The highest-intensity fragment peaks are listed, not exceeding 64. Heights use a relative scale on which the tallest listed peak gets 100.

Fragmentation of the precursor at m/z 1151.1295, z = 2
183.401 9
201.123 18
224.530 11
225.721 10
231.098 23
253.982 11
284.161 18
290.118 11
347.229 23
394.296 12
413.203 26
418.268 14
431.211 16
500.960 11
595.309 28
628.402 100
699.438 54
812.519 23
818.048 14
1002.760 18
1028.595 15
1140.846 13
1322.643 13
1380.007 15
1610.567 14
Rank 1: SLTELSLSSNQITDIAPLASLK, fairly high
Modifications: none
Molecular formula: C100H173N25O36
Calculated monoisotopic mass: 2300.2475 Da
Error: -1.3 ppm
Share of listed intensity explained: 63%
Backbone bonds with an ion: 8 of 21
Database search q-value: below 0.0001
Taxon: Chlorobaculum tepidum
Peak labels: y6 628.402, y7 699.438, b4-H2O 413.203, int TE 231.098, y3 347.229, y8 812.519, b2 201.123, b3-H2O 284.161, b4 431.211, y10 1028.595, y4 418.268

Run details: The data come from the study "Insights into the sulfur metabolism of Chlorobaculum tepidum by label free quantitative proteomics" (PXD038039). Sample from Chlorobaculum tepidum TLS. Conditions of this sample: material: whole cell lysate; time: 40 hours post incubation. Proteins were cut into peptides with trypsin. Precursor fragmentation: HCD.